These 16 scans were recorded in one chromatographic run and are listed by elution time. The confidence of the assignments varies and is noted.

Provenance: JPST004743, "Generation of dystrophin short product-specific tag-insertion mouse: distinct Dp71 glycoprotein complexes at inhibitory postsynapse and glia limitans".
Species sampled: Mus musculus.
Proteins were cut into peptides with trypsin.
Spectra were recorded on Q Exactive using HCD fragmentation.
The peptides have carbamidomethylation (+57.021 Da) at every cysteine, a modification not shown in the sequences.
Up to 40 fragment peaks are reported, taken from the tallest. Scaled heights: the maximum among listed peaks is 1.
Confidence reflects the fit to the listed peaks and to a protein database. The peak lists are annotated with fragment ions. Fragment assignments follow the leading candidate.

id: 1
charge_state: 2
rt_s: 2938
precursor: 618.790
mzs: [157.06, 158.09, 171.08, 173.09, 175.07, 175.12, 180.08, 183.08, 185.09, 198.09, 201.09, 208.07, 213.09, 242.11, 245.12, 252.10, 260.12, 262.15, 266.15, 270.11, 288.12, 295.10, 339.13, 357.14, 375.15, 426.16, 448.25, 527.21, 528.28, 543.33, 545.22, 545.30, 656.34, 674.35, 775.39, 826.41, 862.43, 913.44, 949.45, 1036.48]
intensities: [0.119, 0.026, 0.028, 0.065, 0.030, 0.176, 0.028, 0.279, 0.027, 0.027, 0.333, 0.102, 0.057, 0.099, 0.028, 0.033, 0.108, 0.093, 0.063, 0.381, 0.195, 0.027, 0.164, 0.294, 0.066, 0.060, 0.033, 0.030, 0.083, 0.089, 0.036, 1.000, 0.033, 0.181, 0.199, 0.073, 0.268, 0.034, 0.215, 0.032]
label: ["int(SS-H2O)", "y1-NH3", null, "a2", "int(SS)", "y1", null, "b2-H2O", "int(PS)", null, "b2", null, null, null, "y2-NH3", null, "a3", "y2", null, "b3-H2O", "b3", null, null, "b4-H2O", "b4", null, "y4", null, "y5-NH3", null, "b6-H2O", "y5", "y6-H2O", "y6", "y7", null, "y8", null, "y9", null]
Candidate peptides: {"(fo)-TASSSTEPSVSR": "90%"}
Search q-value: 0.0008
From protein: Oxysterol-binding protein-related protein 6 (Osbpl6, Q8BXR9)

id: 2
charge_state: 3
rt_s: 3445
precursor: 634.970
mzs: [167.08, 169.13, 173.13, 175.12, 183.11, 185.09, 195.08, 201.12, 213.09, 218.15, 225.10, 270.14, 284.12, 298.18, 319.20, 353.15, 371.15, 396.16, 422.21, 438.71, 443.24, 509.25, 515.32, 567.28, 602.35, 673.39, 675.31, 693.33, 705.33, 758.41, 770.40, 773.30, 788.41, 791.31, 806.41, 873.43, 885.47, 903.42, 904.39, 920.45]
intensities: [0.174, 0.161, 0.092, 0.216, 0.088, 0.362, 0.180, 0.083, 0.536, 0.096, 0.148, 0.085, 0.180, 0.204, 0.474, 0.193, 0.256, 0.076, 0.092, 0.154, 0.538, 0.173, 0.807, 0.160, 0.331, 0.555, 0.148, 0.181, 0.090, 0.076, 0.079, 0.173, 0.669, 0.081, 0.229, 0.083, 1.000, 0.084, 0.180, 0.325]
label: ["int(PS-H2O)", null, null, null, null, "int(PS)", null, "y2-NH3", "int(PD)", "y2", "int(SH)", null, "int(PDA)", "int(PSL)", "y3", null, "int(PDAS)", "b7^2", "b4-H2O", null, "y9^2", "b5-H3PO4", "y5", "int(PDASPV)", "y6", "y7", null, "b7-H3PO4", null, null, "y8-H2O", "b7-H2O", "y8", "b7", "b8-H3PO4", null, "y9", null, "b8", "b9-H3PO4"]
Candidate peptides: {"KSHSS(ph)PSLNPDASPVTAK": "45%", "KSHS(ph)SPSLNPDASPVTAK": "20%", "KS(ph)HSSPSLNPDASPVTAK": "20%"}
Localization is not certain.
From protein: PH and SEC7 domain-containing protein 3 (Psd3, Q2PFD7)

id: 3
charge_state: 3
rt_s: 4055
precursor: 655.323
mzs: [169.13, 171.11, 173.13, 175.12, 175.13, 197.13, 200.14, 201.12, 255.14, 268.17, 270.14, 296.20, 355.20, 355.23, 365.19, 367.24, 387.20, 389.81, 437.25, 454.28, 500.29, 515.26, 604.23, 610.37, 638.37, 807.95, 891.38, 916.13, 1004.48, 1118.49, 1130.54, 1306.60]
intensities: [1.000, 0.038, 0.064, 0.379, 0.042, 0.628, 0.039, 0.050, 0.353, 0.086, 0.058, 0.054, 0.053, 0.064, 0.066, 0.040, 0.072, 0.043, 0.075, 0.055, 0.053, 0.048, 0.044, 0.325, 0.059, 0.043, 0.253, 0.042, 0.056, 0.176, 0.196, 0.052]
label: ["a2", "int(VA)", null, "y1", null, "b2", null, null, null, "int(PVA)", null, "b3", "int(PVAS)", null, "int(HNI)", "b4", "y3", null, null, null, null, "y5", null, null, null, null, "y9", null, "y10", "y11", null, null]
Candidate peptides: {"VPVASPSAHNIS(fo)SSSGAPDR": "10%", "VPVASPSAHNISS(fo)SSGAPDR": "10%", "VPVASPSAHNISSS(fo)SGAPDR": "10%", "VPVASPSAHNISSSS(fo)GAPDR": "10%"}
Localization is not certain.

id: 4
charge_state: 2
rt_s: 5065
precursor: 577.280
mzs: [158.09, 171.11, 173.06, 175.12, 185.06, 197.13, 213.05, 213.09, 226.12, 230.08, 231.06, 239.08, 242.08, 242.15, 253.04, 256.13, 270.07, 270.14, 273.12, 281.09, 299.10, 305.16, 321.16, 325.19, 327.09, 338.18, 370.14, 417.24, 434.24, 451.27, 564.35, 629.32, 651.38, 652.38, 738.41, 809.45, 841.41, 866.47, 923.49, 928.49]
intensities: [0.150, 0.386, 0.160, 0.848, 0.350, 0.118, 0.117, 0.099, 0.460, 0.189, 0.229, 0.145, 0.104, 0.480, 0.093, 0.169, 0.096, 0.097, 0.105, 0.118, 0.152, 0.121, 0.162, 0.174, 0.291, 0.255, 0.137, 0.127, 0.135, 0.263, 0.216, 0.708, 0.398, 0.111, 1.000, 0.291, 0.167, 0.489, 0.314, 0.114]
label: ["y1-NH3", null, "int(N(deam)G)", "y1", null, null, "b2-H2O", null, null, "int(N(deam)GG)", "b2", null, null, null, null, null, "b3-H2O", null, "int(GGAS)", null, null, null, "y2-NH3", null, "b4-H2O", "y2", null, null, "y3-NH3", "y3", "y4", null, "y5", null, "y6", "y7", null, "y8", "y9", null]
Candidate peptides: {"DN(deam)GGASSILYR": "95%"}
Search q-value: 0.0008
From protein: Beta-2-syntrophin (Sntb2, Q61235)

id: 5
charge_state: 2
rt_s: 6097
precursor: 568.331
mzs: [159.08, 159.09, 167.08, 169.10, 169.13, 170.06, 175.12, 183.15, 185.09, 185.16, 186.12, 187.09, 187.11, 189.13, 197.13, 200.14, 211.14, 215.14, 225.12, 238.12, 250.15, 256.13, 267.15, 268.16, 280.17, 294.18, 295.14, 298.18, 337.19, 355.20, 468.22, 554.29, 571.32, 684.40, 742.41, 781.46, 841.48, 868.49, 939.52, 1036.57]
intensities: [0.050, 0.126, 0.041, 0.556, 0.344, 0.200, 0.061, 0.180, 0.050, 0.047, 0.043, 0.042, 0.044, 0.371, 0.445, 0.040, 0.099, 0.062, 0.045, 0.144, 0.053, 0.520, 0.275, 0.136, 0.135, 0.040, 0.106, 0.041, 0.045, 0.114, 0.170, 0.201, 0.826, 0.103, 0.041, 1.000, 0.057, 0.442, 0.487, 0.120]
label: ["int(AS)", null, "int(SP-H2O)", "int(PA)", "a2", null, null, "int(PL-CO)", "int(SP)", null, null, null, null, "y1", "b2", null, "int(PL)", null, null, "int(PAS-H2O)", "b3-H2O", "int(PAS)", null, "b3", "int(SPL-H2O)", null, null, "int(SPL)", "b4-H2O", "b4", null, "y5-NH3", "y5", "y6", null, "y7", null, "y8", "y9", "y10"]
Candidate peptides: {"VPASPLPGLDR(me)": "50%", "VPASPLPGLD(me)R": "35%"}
Localization is not certain.
From protein: Serine/threonine-protein kinase MARK2 (Mark2, Q05512)

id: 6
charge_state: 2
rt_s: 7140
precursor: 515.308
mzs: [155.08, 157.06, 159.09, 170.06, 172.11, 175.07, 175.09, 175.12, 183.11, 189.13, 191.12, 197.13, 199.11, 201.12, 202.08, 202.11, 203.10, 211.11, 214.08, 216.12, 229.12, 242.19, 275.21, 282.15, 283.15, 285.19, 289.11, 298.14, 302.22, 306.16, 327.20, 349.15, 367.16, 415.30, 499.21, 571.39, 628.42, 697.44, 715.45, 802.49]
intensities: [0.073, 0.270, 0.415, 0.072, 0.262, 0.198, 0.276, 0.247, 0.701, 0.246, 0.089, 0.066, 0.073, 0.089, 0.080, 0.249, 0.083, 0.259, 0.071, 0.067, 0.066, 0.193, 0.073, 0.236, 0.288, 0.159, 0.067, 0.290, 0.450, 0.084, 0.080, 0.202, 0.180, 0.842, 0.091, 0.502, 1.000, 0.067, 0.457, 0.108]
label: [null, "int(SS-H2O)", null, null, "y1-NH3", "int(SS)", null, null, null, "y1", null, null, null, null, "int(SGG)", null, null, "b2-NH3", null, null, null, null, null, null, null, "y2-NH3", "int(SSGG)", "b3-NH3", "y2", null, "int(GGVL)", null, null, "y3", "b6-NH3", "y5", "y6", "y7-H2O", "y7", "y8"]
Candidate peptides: {"QVSSGGVLLR(me)": "90%"}
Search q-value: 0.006

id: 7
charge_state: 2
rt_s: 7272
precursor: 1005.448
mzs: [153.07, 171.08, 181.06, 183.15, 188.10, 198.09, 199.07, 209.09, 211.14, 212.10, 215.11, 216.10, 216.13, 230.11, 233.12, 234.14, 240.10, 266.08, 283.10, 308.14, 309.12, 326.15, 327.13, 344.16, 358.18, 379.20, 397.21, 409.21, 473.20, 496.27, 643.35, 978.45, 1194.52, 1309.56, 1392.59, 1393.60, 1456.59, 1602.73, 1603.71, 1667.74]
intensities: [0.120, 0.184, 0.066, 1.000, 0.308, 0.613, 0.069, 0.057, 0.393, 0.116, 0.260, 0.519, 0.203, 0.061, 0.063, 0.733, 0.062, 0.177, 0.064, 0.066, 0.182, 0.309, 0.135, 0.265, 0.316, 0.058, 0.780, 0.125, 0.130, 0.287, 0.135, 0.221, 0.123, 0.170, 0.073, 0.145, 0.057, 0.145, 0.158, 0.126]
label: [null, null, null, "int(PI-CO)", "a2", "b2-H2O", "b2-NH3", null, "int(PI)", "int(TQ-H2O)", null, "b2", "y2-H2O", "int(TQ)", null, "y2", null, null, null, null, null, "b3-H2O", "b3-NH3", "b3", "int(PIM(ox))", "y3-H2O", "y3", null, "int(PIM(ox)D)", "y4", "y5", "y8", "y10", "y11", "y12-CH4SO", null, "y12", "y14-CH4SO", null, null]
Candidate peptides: {"NTQPIM(ox)DTDGS(fo)YFVYSK": "85%"}
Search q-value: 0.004

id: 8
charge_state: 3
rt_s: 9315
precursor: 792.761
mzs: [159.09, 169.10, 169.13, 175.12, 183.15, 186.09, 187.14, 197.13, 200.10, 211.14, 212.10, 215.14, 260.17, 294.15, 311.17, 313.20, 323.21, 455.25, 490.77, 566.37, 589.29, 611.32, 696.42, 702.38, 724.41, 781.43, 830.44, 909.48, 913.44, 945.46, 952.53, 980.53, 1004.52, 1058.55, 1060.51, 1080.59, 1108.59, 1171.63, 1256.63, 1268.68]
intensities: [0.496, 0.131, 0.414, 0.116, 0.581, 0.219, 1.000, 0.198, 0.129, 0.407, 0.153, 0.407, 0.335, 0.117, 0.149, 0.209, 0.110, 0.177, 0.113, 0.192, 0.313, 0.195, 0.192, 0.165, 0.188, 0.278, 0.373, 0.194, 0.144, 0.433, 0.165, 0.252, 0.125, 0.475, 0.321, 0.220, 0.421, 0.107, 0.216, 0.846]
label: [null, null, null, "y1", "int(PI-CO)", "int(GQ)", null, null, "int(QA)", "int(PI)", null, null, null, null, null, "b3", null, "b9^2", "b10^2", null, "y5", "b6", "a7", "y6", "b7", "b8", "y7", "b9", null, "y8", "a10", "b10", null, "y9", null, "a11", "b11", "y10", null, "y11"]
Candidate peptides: {"VGRPSNIGQAQPIIDQLAE(me)EAR": "35%", "VGRPSNIGQAQPIIDQLAEE(me)AR": "35%", "VGRPSNIGQAQPIIDQLAEEAR(me)": "15%"}
Localization is not certain.
From protein: Poly(U)-binding-splicing factor PUF60 (Puf60, Q3UEB3)

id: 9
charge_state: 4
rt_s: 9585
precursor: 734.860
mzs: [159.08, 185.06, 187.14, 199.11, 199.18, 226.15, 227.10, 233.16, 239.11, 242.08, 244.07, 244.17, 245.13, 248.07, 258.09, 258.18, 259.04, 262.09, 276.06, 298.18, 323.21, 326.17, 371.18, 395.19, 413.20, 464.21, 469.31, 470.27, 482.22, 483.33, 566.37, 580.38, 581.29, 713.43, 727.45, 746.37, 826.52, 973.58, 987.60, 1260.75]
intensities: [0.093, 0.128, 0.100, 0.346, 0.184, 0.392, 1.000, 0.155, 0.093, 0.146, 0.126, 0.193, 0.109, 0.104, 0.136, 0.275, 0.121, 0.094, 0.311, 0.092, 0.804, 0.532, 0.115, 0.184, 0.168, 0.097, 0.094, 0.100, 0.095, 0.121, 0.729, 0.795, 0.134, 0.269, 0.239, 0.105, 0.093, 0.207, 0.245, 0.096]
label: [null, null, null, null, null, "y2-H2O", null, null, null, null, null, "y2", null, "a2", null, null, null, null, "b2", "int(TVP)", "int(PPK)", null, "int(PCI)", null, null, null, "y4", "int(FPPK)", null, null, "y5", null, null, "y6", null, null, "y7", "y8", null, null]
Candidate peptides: {"DCGCKPCICTVPE(me)VSSVFIFPPKPK": "20%", "DCGCK(me)PCICTVPEVSSVFIFPPKPK": "10%"}
Localization is not certain.

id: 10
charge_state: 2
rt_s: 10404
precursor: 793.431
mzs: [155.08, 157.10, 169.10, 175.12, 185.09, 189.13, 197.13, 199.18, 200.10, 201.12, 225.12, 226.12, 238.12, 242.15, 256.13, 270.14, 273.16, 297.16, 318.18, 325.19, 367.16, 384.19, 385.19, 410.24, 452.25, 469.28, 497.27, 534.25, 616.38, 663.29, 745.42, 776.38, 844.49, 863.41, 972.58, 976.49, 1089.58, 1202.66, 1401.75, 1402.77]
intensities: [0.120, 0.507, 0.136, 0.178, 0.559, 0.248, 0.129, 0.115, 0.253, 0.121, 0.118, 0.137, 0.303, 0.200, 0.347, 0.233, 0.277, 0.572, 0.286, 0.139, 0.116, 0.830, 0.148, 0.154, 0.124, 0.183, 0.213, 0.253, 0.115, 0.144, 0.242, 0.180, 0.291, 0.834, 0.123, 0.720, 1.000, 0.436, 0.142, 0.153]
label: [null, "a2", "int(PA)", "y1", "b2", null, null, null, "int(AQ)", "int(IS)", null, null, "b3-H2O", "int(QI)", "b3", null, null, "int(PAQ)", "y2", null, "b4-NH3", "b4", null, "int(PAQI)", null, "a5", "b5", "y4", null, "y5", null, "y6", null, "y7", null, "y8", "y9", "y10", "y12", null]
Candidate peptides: {"SPAQILISLESEE(me)R": "55%", "SPAQILISLESEER(me)": "30%", "SPAQILISLESE(me)ER": "5%"}
Localization is not certain.
From protein: Dystrophin (Dmd, P11531)

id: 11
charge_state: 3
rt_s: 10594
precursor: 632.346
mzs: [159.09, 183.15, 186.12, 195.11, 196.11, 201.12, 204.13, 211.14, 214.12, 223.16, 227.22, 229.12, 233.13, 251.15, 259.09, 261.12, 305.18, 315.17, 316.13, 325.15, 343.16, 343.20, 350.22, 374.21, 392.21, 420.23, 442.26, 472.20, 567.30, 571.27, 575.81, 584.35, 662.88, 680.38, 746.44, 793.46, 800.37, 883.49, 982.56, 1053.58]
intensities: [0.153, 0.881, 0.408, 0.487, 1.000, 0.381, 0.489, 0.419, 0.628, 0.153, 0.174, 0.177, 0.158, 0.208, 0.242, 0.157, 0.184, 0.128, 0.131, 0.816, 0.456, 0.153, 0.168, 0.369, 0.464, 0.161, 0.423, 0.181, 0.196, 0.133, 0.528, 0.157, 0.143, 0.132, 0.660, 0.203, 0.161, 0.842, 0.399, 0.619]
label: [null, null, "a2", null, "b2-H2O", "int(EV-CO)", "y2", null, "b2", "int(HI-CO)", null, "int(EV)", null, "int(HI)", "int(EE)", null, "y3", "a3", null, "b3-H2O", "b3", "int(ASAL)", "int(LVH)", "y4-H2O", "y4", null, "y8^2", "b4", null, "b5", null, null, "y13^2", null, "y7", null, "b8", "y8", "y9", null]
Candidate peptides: {"(fo)-GKEEVASALVHILQSTGK": "85%"}
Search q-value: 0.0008
From protein: Ras/Rap GTPase-activating protein SynGAP (Syngap1, F6SEU4)

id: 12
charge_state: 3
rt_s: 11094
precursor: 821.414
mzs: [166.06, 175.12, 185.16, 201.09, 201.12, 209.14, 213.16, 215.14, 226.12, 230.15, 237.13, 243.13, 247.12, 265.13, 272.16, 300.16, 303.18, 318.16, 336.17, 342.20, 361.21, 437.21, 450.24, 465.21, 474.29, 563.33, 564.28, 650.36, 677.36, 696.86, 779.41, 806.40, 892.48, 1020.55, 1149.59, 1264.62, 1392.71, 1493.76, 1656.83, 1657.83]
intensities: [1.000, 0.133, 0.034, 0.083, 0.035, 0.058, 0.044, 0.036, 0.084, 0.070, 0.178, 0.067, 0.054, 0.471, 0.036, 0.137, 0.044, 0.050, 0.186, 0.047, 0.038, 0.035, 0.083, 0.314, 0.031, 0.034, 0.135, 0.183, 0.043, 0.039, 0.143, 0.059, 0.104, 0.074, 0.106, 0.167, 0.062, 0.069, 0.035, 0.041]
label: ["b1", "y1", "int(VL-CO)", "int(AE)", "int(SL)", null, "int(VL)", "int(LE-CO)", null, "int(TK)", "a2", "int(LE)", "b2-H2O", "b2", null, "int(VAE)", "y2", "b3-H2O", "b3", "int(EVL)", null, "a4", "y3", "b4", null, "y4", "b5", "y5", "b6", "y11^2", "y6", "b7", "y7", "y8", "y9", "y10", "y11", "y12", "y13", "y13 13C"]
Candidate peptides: {"(fo)-HVAEVLEYTKDEQLESLFQR": "90%"}
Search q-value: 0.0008
From protein: Eukaryotic translation initiation factor 2 subunit 1 (Eif2s1, Q6ZWX6)

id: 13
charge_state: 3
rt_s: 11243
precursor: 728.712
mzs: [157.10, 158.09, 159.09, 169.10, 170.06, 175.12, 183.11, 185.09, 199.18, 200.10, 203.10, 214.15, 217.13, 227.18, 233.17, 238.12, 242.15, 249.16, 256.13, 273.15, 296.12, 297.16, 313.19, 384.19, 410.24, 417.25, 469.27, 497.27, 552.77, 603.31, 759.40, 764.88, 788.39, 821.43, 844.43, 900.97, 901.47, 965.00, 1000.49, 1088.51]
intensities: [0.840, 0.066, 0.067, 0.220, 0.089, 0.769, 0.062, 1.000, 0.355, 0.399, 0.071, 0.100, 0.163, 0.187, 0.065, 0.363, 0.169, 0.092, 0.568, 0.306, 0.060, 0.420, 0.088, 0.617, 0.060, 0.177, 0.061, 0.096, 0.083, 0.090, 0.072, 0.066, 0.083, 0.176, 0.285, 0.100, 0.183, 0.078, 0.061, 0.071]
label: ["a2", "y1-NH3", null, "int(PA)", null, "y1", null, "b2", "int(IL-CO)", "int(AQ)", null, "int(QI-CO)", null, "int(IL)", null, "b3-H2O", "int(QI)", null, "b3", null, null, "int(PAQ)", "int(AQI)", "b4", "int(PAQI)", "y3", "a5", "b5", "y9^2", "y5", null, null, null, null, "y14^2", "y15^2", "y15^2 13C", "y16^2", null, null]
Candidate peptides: {"SPAQILIS(fo)LESEERGELER": "75%", "SPAQILISLES(fo)EERGELER": "10%"}
Localization is not certain.
From protein: Dystrophin (Dmd, P11531)

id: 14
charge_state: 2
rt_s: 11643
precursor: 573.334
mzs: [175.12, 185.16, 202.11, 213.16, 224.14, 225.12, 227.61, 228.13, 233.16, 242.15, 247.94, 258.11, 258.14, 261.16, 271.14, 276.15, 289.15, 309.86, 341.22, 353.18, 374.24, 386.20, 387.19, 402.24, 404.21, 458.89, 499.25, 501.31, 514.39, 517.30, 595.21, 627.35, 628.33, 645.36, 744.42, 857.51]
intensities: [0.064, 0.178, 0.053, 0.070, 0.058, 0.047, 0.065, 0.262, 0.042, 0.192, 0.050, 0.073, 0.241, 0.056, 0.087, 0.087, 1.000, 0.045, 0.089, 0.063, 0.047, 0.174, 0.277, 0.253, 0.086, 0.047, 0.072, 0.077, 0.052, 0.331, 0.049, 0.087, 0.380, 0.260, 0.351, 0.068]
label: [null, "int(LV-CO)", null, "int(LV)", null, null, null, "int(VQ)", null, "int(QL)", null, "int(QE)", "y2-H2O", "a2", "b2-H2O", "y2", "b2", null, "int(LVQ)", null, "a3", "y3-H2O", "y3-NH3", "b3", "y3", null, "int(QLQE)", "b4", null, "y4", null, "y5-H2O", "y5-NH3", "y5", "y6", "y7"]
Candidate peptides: {"(fo)-LFLVQLQEK": "90%"}
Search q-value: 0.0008
From protein: Cleavage and polyadenylation specificity factor subunit 5 (Nudt21, Q9CQF3)

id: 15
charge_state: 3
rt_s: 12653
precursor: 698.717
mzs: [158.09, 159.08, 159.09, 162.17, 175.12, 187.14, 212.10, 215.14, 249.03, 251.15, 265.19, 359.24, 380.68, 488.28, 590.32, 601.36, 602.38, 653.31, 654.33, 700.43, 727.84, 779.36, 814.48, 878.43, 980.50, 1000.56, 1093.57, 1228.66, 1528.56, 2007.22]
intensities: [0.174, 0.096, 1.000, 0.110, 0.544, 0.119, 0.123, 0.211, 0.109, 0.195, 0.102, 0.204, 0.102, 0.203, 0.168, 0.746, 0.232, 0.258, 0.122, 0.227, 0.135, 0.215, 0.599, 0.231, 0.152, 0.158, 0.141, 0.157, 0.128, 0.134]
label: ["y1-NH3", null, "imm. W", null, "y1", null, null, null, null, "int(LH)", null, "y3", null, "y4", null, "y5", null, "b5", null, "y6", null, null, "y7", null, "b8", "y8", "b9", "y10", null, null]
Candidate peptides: {"KCNLHLVDIWNVIEALR at M+1": "99%"}
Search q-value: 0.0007
From protein: Dystrobrevin alpha (Dtna, Q9D2N4)

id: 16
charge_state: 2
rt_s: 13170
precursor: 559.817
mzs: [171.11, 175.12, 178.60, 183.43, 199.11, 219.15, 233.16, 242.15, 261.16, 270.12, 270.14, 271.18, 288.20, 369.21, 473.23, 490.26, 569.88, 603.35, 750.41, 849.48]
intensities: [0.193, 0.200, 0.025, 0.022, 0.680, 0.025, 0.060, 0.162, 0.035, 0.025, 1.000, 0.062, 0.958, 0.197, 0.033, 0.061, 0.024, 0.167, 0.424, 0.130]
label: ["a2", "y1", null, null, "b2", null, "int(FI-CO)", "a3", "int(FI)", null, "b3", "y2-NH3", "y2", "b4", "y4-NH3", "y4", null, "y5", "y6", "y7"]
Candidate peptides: {"(fo)-GLAVFISDIR": "90%"}
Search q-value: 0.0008